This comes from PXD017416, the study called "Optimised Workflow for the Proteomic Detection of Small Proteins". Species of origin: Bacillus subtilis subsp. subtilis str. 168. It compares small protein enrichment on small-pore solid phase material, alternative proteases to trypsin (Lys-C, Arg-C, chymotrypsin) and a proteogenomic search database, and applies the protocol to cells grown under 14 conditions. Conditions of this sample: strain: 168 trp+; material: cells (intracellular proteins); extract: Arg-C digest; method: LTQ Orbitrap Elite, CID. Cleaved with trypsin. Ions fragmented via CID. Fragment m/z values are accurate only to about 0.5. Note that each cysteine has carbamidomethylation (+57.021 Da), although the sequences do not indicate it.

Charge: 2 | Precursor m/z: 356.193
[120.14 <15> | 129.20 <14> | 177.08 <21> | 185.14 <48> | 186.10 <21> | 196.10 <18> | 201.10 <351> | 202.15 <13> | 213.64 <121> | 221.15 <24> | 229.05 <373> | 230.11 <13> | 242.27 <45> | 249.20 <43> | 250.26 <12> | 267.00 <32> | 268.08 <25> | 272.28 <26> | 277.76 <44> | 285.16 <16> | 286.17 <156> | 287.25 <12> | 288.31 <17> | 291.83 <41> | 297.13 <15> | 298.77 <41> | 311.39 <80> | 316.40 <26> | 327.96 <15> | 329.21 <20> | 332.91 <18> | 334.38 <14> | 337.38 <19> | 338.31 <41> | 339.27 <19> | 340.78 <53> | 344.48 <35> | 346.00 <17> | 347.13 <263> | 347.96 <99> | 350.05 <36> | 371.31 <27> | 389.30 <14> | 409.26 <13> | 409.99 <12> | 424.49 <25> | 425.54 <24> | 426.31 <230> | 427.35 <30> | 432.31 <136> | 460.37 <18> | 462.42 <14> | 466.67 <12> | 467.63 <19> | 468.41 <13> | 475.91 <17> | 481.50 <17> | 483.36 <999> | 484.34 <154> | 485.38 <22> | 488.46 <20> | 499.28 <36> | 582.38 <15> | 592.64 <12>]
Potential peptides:
- DLGPGPR	98%
Chemical formula: C30H50N10O10
Observed mass: 710.371 Da
Peptide ends: one end was not made by the enzyme
Stretches of unproven order: D1-L2, P6-R7
Assigned peaks: 201.10: a_2, 213.64: y_4^2, 229.05: b_2, 272.28: y_2, 286.17: b_3, 311.39: y_3-H2O, 329.21: y_3, 347.13: precursor-H2O^2, 426.31: y_4, 427.35: y_4 isotope, 483.36: y_5, 484.34: y_5 isotope